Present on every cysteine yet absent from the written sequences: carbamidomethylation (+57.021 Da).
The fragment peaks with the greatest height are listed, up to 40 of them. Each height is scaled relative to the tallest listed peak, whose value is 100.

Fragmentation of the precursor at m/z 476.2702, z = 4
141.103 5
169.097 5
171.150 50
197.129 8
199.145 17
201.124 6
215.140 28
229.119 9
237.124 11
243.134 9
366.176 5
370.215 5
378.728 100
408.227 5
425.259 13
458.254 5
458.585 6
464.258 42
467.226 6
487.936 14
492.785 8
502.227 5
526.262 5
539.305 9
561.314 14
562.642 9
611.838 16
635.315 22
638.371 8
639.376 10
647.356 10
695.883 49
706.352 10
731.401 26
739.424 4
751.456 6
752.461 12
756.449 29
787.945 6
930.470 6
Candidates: {"VVEIAPATHLDPQLRSR": "99%"}
Precursor error: +1.8 ppm
Matched intensity: 80%
Neutral mass: 1901.052 Da
Stretches of unproven order: L10-D11, P12-R17
Annotated peaks: 141.103 int(AP-CO), 169.097 int(AP), 171.150 a2, 199.145 b2, 201.124 int(VE-CO), 215.140 int(EI-CO), 229.119 int(VE), 243.134 int(EI), 366.176 int(HLD), 370.215 y6-NH3^2, 378.728 y6^2, 408.227 y10^3, 464.258 y12^3, 467.226 int(THLD), 487.936 y13^3, 492.785 y8^2, 561.314 y9^2, 611.838 y10^2, 635.315 int(PATHLD), 647.356 y11^2, 695.883 y12^2, 731.401 y13^2, 739.424 y6-NH3, 756.449 y6, 787.945 y14^2

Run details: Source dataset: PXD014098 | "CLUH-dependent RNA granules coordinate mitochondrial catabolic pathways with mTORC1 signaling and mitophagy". The biological material was derived from Mus musculus. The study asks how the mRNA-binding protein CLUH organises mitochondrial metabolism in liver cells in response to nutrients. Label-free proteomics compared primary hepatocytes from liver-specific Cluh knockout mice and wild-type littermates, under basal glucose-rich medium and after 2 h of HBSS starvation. Sample details: material: primary hepatocytes; genotype: liver-specific Cluh knockout. Peptides were produced with trypsin as the protease. Instrument = Q Exactive; fragmentation = HCD.